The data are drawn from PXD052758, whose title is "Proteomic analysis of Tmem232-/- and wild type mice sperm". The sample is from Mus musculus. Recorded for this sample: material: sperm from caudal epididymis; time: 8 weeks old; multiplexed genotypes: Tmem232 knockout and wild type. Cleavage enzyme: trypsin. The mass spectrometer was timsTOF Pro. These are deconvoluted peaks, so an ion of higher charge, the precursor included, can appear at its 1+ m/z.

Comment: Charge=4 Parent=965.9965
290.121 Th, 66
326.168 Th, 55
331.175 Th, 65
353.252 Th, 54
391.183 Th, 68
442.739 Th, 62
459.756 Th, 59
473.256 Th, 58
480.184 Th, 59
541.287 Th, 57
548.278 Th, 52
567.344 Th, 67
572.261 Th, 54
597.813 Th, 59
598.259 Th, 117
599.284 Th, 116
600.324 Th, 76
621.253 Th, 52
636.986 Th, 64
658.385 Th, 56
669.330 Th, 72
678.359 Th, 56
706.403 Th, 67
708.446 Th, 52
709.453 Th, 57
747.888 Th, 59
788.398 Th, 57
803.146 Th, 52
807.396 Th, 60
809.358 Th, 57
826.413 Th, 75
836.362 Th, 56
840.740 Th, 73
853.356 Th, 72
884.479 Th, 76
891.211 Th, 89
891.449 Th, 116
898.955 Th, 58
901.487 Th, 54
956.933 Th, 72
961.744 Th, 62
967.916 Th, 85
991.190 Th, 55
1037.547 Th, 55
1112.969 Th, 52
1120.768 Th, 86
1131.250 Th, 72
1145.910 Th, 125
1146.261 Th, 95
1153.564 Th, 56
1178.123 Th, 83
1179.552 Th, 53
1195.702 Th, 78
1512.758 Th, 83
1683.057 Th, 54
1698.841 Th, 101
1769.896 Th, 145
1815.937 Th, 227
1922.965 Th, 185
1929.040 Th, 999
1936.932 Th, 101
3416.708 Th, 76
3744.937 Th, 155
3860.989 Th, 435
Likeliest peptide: DAIKPNLMQTLEGTPVFVHAGPFANIAHGN(deam)SSVLADK (speculative, 35%)
Peak annotations:
290.121 Th, 66 n/a
326.168 Th, 55 n/a
331.175 Th, 65 n/a
353.252 Th, 54 n/a
391.183 Th, 68 n/a
442.739 Th, 62 n/a
459.756 Th, 59 n/a
473.256 Th, 58 n/a
480.184 Th, 59 n/a
541.287 Th, 57 n/a
548.278 Th, 52 b10-NH3++
567.344 Th, 67 n/a
572.261 Th, 54 n/a
597.813 Th, 59 y12-H2O++
598.259 Th, 117 n/a
599.284 Th, 116 n/a
600.324 Th, 76 n/a
621.253 Th, 52 n/a
636.986 Th, 64 n/a
658.385 Th, 56 n/a
669.330 Th, 72 y20+++
678.359 Th, 56 n/a
706.403 Th, 67 n/a
708.446 Th, 52 n/a
709.453 Th, 57 n/a
747.888 Th, 59 b14-H2O++
788.398 Th, 57 n/a
803.146 Th, 52 n/a
807.396 Th, 60 n/a
809.358 Th, 57 n/a
826.413 Th, 75 n/a
836.362 Th, 56 n/a
840.740 Th, 73 n/a
853.356 Th, 72 n/a
884.479 Th, 76 n/a
891.211 Th, 89 y34++++
891.449 Th, 116 y9
898.955 Th, 58 n/a
901.487 Th, 54 n/a
956.933 Th, 72 n/a
961.744 Th, 62 p-NH3++++
967.916 Th, 85 n/a
991.190 Th, 55 n/a
1037.547 Th, 55 b19-H2O++
1112.969 Th, 52 n/a
1120.768 Th, 86 n/a
1131.250 Th, 72 n/a
1145.910 Th, 125 n/a
1146.261 Th, 95 n/a
1153.564 Th, 56 n/a
1178.123 Th, 83 n/a
1179.552 Th, 53 n/a
1195.702 Th, 78 n/a
1512.758 Th, 83 b14
1683.057 Th, 54 n/a
1698.841 Th, 101 y17
1769.896 Th, 145 y18
1815.937 Th, 227 n/a
1922.965 Th, 185 n/a
1929.040 Th, 999 n/a
1936.932 Th, 101 n/a
3416.708 Th, 76 y33-NH3
3744.937 Th, 155 n/a
3860.989 Th, 435 n/a